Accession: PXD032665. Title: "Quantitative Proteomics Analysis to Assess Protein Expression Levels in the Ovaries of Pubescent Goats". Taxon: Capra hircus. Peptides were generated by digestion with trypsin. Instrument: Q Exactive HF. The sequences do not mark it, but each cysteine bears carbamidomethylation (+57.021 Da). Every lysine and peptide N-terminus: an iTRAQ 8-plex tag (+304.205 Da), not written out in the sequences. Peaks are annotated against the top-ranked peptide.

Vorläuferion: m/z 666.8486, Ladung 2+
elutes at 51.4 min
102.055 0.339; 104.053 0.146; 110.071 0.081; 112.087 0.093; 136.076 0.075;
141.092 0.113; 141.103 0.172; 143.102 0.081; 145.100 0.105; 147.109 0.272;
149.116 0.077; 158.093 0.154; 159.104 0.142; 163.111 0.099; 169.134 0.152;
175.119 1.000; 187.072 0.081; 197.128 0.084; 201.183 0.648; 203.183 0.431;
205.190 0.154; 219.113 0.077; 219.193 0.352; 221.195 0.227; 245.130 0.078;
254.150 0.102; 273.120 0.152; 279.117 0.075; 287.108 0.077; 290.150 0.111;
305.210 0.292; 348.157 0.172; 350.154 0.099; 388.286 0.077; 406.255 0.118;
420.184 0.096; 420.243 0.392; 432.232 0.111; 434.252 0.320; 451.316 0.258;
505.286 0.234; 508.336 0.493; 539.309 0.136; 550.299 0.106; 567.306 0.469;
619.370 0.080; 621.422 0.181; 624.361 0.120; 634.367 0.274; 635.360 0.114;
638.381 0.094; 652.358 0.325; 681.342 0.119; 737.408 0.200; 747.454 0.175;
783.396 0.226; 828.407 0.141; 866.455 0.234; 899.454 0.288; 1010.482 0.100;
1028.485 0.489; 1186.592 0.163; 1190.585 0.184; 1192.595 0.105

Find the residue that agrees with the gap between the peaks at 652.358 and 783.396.
Peak-to-peak difference 131.038; matches methionine (M), residue mass 131.040.

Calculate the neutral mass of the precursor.
That works out to 1331.683 Da: (m/z − 1.00728) × 2.

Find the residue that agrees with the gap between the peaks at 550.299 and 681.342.
The gap equals 131.043 and corresponds to methionine (M), which has a residue mass of 131.040.

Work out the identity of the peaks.
y1+ +R 175.119; y2+ +D 290.150; y4+ +LF 550.299; y5+ +M 681.342; y6+ +F 828.407; y7+ +A 899.454; b1+ +E 434.252; b2+ +A 505.286; b3+ +F 652.358; b4+ +M 783.396; y1-NH3+ 158.093; y2-NH3+ 273.120; y3-NH3+ 420.184; a1+ 406.255; a3+ 624.361; internal-AFM 350.154; Imm-E 102.055; Imm-M 104.053; Imm-R-NH3 112.087; cleaved tag 305.210

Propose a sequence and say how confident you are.
EAFMLFDR [99%]

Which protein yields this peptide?
EF-hand calcium-binding domain-containing protein 11 (A0A8C2SFH8), residues 112 to 119; the same sequence is also encoded elsewhere (other genes: 6).

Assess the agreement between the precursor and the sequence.
m/z calculated: 666.8498. Resulting error: -1.8 ppm.

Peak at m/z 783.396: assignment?
The signal at m/z 783.396 corresponds to b4+, namely the first 4 residues (EAFM), charge 1+.